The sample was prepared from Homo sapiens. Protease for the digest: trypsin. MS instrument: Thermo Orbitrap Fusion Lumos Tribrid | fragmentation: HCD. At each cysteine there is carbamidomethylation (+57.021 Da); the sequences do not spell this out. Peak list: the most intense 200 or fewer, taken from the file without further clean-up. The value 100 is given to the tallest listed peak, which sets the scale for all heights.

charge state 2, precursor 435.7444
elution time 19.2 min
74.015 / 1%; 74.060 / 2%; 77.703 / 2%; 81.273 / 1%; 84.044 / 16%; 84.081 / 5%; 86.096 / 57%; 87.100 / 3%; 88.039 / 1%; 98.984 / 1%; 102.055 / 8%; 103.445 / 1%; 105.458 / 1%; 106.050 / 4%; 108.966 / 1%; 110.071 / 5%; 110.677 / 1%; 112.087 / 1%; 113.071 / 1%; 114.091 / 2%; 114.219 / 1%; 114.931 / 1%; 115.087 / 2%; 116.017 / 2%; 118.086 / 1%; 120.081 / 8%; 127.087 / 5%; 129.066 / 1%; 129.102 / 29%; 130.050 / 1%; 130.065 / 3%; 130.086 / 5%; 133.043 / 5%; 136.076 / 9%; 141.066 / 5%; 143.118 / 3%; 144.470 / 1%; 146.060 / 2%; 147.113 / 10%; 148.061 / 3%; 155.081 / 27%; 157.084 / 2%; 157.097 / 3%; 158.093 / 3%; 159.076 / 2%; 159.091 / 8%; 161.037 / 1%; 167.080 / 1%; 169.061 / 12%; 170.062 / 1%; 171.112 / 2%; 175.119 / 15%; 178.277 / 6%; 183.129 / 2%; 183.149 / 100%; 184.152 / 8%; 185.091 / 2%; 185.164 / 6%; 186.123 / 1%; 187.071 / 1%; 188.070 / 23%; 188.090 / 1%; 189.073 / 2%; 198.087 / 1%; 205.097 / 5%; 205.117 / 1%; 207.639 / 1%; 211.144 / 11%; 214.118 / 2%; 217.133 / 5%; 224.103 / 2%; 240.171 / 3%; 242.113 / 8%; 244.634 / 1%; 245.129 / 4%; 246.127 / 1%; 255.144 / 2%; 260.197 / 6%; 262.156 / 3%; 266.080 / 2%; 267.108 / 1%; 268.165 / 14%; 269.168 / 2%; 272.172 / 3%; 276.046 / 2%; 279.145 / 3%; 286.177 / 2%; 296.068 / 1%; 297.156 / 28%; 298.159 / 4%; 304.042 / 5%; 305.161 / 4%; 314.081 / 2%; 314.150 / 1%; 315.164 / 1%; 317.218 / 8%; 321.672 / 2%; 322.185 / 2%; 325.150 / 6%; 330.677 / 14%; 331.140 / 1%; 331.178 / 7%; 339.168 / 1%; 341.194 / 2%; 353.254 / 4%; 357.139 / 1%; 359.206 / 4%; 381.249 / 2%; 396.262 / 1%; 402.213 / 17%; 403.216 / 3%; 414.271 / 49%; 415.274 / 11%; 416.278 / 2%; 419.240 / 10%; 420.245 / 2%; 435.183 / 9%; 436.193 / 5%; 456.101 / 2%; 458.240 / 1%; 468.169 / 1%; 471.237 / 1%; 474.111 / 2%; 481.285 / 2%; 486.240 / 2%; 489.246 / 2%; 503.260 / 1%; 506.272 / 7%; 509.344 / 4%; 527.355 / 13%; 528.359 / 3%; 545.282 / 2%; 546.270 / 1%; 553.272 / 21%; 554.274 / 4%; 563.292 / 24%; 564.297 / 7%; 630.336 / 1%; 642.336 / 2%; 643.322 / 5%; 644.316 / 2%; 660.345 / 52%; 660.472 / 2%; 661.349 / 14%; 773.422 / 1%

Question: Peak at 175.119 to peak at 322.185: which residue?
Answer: They sit 147.066 apart, and that matches phenylalanine (F) (residue mass 147.068).

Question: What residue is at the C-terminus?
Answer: R, that is, arginine.

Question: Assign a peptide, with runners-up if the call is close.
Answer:
1) PIPGSPFR: high, 99%

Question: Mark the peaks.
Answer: 86.10 (L/I immonium), 87.10 (L/I immonium M+1), 112.09 (R-17 immonium), 120.08 (F immonium), 127.09 (internal-PG-28), 155.08 (internal-PG), 157.10 (internal-SP-28), 158.09 (y1-17), 167.08 (internal-SP-18), 175.12 (y1), 183.15 (a2), 184.15 (a2 M+1), 185.09 (internal-SP), 211.14 (b2), 224.10 (internal-PGS-18), 242.11 (internal-PGS), 244.63 (y4-18^2), 245.13 (y4-17^2), 268.17 (internal-IPG), 269.17 (internal-IPG M+1), 305.16 (y2-17), 321.67 (y6-18^2), 322.19 (y2), 330.68 (y6^2), 331.18 (y6^2 M+1), 339.17 (internal-PGSP), 402.21 (y3-17), 403.22 (y3-17 M+1), 419.24 (y3), 420.25 (y3 M+1), 489.25 (y4-17), 506.27 (y4), 545.28 (y5-18), 546.27 (y5-17), 563.29 (y5), 564.30 (y5 M+1), 642.34 (y6-18), 643.32 (y6-17), 660.35 (y6), 661.35 (y6 M+1), 773.42 (y7)